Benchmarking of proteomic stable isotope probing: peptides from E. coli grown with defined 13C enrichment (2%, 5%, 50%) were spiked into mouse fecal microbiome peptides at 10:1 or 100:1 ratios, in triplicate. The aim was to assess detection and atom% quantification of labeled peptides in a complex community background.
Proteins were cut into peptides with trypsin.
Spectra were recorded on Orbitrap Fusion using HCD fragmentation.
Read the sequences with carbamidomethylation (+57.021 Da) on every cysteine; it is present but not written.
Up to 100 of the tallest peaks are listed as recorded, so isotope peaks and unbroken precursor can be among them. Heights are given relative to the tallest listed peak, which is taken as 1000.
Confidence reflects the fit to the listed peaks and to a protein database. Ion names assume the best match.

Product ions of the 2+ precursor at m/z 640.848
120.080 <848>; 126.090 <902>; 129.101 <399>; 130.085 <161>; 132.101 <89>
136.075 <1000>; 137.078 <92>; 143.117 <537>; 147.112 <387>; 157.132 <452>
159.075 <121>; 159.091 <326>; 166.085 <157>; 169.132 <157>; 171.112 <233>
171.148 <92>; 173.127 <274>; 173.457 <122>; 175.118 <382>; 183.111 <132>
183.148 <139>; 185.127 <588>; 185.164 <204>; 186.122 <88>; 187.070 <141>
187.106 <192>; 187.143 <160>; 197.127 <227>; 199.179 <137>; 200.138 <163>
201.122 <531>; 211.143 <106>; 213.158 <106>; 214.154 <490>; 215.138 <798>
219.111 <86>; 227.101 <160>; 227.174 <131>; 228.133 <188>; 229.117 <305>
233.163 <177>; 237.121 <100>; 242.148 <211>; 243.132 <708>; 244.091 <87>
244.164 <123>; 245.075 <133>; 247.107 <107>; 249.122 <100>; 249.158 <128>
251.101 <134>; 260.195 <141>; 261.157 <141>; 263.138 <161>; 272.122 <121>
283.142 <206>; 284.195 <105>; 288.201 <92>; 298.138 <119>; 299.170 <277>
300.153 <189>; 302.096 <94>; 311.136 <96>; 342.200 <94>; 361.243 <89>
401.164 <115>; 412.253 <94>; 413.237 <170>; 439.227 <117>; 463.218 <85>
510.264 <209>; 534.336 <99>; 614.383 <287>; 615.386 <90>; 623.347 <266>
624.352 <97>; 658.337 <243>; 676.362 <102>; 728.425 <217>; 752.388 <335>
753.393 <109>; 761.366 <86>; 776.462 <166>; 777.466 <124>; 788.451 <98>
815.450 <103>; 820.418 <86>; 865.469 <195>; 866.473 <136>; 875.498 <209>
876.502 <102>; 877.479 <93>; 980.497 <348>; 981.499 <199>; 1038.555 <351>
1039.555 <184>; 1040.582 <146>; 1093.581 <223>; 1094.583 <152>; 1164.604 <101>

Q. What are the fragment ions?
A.
ion	m/z
Imm-F	120.080
y1-H2O	129.101
y1-NH3	130.085
Imm-Y	136.075
Imm-Y isotope	137.078
y1	147.112
a2	215.138
b2	243.132
y2	260.195
y6	614.383
y6 isotope	615.386
y7	728.425
y8	875.498
y8 isotope	876.502
y9	1038.555
y9 isotope	1039.555

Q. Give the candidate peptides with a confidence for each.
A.
1) LEYFNPLGSIK, near certain, 99%
Apparently also in the isolation window: LALDIEIATYR [z=2] - y1 175.118, b2 185.127, b4 413.237, y3 439.227, y4 510.264, y5 623.347, y6 752.388, y7 865.469, y8 980.497, y9 1093.581